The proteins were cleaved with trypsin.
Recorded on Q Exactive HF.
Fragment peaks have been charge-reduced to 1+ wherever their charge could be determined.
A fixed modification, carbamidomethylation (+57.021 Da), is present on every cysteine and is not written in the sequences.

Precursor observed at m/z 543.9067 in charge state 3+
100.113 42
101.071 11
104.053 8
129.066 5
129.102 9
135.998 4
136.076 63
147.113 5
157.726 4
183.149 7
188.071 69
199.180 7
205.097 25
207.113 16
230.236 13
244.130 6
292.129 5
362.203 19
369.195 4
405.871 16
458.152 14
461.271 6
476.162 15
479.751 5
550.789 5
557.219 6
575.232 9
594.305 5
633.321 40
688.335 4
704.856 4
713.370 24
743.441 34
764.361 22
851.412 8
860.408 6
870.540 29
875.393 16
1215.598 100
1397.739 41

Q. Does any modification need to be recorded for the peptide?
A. None to report.

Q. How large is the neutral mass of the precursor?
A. First m/z − 1.00728, then × 3: 1628.698 Da.

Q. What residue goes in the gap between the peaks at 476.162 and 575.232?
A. Difference 99.070, in line with valine (V) (residue mass 99.068).

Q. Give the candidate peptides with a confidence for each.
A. SGDSEVYQMGDVSQK [firm]

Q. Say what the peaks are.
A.
mz,ion
136.076,imm(Y)
633.321,y6+
764.361,y7+
362.203,y3+
875.393,y8-NH3+
476.162,b5+
458.152,b5-H2O+
101.071,imm(Q)
129.102,y1-H2O+
575.232,b6+
104.053,imm(M)
461.271,y4+
557.219,b6-H2O+
147.113,y1+

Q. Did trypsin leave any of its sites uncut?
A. There are none.

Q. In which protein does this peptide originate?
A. Single-stranded DNA-binding protein, mitochondrial (Ssbp1, Q9CYR0), residues 67 to 81.

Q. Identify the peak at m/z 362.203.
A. The ion y3+ gives the peak at m/z 362.203; it corresponds to the last 3 residues (SQK), charge 1+.